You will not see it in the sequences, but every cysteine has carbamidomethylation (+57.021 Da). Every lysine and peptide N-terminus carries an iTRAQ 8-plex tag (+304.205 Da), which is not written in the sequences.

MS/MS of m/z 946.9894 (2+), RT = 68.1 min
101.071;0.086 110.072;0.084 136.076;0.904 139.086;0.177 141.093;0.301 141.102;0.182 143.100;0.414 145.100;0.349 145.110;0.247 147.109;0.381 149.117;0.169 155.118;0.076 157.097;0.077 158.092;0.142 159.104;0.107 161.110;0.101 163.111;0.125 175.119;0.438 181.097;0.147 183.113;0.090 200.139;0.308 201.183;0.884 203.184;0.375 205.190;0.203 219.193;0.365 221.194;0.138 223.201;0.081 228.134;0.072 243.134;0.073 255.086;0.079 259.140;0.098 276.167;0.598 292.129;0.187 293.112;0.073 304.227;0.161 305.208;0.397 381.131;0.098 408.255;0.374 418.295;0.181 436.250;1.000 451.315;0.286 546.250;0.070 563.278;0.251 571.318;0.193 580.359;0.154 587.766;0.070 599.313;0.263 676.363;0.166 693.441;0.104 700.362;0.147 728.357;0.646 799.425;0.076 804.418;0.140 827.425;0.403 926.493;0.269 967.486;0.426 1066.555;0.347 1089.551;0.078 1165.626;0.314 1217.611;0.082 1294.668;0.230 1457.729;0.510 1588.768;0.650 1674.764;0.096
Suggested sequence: MYEVVYQIGTETR
Confidence: confident
PTMs: only the fixed ones; Monoisotopic mass: 1891.9657 Da; Share of listed intensity explained: 52%; From protein: Prenylcysteine oxidase 1 (PCYOX1, Q9UHG3); Protein's organism: Homo sapiens; Observed mass: 1891.964 Da
Assigned peaks:
m/z 101.071: immonium Q
m/z 136.076: immonium Y
m/z 158.092: y1-17
m/z 175.119: y1
m/z 259.140: y2-17
m/z 276.167: y2
m/z 292.129: internal-YQ
m/z 293.112: internal-YE
m/z 408.255: a1
m/z 436.250: b1
m/z 546.250: y5-17
m/z 563.278: y5
m/z 571.318: a2
m/z 599.313: b2
m/z 676.363: y6
m/z 700.362: a3
m/z 728.357: b3
m/z 804.418: y7
m/z 827.425: b4
m/z 926.493: b5
m/z 967.486: y8
m/z 1066.555: y9
m/z 1089.551: b6
m/z 1165.626: y10
m/z 1217.611: b7
m/z 1294.668: y11
m/z 1457.729: y12

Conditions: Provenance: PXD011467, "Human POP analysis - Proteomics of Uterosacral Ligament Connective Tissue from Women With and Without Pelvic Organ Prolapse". The sample was obtained from Homo sapiens. The sample: material: uterosacral ligament connective tissue. Peptides were produced with trypsin as the protease. The experiment used Q Exactive as its mass spectrometer.